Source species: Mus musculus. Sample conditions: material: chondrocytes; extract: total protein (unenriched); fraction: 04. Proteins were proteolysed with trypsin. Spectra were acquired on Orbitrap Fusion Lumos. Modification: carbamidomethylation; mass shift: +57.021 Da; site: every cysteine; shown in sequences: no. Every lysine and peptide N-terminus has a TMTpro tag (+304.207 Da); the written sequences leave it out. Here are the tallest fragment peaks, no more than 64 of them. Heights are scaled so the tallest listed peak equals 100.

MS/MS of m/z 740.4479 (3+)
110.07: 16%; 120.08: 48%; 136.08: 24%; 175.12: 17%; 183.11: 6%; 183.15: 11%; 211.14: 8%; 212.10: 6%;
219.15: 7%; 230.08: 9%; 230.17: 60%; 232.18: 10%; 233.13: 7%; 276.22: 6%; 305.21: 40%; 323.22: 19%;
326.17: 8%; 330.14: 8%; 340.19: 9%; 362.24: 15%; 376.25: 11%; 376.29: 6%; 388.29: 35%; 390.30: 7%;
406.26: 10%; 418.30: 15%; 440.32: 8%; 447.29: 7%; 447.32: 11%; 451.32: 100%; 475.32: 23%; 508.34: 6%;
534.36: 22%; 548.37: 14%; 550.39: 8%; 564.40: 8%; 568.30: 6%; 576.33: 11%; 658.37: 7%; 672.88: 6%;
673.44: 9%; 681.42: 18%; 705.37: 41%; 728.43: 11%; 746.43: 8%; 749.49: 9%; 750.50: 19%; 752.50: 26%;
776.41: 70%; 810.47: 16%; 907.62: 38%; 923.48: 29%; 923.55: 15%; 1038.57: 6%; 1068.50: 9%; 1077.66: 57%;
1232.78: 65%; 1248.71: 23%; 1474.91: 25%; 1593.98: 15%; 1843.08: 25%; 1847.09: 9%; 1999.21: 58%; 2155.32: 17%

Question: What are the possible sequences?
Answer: {"GLKPLDIEFM(+15.99)K": 0.99}

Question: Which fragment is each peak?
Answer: 120.08 [imm F]; 305.21 [cleaved tag]; 326.17 [int(PLD)]; 362.24 [b1]; 447.32 [a2]; 451.32 [y1]; 475.32 [b2]; 534.36 [y2-CH4SO]; 568.30 [int(PLDIE)]; 673.44 [b7^2]; 681.42 [y3-CH4SO]; 810.47 [y4-CH4SO]; 907.62 [b3]; 923.55 [y5-CH4SO]; 1038.57 [y6-CH4SO]; 1232.78 [b6]; 1248.71 [y8-CH4SO]; 1474.91 [b8]

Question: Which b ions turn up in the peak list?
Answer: b1, b2, b3, b6, b7 and b8.

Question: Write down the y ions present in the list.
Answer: y1.